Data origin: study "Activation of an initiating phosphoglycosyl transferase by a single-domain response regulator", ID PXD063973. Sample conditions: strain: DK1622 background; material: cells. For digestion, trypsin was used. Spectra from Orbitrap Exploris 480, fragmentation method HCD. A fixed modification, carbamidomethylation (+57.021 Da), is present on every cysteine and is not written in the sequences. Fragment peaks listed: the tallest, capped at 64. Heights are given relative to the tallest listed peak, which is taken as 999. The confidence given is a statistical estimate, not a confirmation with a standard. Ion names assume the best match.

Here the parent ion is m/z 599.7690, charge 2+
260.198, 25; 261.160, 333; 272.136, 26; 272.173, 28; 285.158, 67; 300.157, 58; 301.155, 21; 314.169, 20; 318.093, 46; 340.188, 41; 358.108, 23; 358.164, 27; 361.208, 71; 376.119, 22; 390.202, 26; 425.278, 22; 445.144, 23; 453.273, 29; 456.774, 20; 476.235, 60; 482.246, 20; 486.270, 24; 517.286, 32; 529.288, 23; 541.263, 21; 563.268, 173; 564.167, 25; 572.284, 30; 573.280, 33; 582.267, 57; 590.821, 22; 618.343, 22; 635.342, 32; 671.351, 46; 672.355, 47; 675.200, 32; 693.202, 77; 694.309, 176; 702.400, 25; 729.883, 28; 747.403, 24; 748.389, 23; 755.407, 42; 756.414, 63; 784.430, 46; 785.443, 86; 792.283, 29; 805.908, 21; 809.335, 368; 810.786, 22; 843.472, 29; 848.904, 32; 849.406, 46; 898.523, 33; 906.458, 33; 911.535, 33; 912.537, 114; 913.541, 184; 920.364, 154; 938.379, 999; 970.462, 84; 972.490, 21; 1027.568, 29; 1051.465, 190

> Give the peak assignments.
361.208 (y_3); 476.235 (y_4); 563.268 (y_5); 694.309 (y_6); 809.335 (y_7); 938.379 (y_8); 1051.465 (y_9); 261.160 (b_2); 390.202 (b_3); 920.364 (y_8-H2O); 318.093 (internal-SDD); 358.108 (internal-EDM-H2O); 358.164 (internal-LED); 376.119 (internal-EDM)

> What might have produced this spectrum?
FLEDMSDDVK
Estimated confidence: very strong
Other contenders: n/a